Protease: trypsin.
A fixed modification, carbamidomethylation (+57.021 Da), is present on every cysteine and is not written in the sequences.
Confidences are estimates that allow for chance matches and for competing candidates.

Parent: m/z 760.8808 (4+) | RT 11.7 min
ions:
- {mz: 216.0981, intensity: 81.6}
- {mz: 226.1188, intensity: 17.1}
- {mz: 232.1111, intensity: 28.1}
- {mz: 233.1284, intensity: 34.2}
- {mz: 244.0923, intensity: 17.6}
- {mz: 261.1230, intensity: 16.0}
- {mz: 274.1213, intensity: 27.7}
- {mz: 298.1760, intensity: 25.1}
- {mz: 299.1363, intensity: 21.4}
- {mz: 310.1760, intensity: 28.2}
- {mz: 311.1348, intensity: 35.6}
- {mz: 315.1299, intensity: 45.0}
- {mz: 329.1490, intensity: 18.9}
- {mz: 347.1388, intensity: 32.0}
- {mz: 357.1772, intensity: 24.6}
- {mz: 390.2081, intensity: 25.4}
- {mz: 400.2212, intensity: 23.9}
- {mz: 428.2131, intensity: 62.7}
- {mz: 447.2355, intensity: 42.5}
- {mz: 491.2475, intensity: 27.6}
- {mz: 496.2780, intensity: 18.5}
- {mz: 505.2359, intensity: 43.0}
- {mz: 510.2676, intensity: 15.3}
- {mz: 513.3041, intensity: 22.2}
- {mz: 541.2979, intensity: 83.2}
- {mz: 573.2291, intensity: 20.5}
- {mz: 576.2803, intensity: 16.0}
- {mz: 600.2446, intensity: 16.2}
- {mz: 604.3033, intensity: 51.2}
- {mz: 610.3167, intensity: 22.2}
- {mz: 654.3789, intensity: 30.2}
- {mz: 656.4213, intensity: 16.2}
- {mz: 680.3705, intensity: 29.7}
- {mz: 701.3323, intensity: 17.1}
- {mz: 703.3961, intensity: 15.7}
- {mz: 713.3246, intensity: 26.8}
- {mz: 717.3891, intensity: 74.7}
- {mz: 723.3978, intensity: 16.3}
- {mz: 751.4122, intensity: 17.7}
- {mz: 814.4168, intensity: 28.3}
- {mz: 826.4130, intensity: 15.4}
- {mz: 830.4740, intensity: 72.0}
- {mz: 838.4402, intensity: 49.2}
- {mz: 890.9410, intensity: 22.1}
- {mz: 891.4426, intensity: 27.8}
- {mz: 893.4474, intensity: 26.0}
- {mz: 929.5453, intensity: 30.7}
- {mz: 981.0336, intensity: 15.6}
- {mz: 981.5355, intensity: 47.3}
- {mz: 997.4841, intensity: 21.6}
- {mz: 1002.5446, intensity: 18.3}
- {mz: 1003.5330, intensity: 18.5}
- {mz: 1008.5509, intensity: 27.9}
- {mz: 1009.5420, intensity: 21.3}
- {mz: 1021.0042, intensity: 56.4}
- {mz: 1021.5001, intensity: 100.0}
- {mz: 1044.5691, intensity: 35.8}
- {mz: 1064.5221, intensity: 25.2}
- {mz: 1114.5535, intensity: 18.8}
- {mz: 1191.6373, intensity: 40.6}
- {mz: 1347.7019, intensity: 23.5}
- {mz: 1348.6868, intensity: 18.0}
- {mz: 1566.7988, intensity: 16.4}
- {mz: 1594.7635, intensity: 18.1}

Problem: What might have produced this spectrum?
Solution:
  IGADAILCVSPYYNRPTQQGLFEHYK	99%

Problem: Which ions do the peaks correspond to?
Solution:
  244.0923 int. GAD
  310.1760 y2
  315.1299 int. GADA
  347.1388 int. CVS
  357.1772 b4
  400.2212 a5
  428.2131 b5
  447.2355 y3
  513.3041 a6
  541.2979 b6
  576.2803 y4
  654.3789 b7
  814.4168 b8
  890.9410 y14^2
  891.4426 y14^2+i
  893.4474 y7
  1021.0042 y16^2
  1021.5001 y8
  1064.5221 y17^2

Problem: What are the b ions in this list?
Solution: b4, b5, b6, b7 and b8.

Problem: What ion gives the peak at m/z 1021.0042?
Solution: It is y16^2 at m/z 1021.0042: the last 16 residues (PYYNRPTQQGLFEHYK), charge 2+.